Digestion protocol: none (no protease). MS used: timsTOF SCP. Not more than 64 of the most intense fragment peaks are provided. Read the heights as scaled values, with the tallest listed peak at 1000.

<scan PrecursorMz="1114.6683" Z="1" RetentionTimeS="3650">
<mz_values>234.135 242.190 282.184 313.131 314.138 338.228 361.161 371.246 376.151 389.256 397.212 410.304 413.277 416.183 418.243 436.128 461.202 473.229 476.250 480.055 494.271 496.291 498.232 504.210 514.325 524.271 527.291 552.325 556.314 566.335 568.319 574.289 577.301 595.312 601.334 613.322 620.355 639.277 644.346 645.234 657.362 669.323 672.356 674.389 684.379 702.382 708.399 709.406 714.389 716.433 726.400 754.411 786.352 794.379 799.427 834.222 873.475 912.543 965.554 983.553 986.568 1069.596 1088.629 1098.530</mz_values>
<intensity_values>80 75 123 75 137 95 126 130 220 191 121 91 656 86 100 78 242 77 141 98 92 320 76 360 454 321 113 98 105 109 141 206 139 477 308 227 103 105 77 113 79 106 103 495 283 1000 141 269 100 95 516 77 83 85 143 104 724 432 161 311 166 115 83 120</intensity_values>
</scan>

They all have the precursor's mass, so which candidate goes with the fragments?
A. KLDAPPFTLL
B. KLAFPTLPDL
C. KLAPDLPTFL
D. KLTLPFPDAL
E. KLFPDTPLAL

Candidate E: KLFPDTPLAL. b and y ions with a match: 4 for A, 4 for B, 4 for C, 5 for D and 12 for E.

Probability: 99%
Explained peaks:
- y4, 413.28
- y5, 514.33
- y7, 726.40
- y8, 873.48
- y9, 986.57
- b2, 242.19
- b3, 389.26
- b5, 601.33
- b6, 702.38
- b7, 799.43
- b8, 912.54
- b9, 983.55
- y7-H2O, 708.40
- b6-H2O, 684.38
- b9-H2O, 965.55
- a6, 674.39
- int(PLA), 282.18
- int(PDT), 314.14
- int(FPDT), 461.20
- int(PDTPL), 524.27
- int(PDTPLA), 595.31